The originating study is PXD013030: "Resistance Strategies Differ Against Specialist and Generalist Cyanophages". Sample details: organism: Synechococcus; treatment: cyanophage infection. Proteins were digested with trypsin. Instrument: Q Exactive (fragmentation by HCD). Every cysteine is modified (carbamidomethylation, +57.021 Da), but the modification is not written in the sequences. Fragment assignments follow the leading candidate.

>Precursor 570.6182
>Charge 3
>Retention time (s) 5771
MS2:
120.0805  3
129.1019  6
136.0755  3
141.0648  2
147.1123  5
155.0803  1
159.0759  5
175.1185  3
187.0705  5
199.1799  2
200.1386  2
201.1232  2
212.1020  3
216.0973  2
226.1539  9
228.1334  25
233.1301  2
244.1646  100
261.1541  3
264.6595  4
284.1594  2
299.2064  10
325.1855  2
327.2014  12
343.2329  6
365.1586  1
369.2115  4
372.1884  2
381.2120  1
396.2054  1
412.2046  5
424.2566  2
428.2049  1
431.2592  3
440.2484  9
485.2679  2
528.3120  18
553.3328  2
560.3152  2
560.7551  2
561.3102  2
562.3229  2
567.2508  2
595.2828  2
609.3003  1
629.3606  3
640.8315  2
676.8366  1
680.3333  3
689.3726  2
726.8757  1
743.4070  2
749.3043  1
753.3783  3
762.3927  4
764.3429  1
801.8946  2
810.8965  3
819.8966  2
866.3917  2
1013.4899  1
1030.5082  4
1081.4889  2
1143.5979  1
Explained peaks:
147.1123	y(1) +K
261.1541	y(3) +GG
431.2592	y(5) +GL
528.3120	y(6) +P
264.6595	y(6)^2+
629.3606	y(7) +T
743.4070	y(8) +N
1030.5082	y(11) +GET
1143.5979	y(12) +I
640.8315	y(13)^2+ +H
726.8757	y(15)^2+ +TA
762.3927	y(16)^2+ +A
819.8966	y(17)^2+ +S[+27.9949]
187.0705	b(2) +AS[+27.9949]
567.2508	b(6)
680.3333	b(7) +I
866.3917	b(9) +GE
1081.4889	b(11) +TN
129.1019	y(1)-18
1013.4899	y(11)-17
753.3783	y(16)-18^2+
810.8965	y(17)-18^2+
159.0759	a(2)
228.1334	internal GLG
325.1855	internal PGLG
369.2115	internal TPGL
Leading candidate: AS[+27.9949]ATAHIGETNTPGLGGK [low]; [+27.9949]-ASATAHIGETNTPGLGGK [very low]; ASAT[+27.9949]AHIGETNTPGLGGK [very low]
The site of the modification is ambiguous.
Observed mass: 1708.833 Da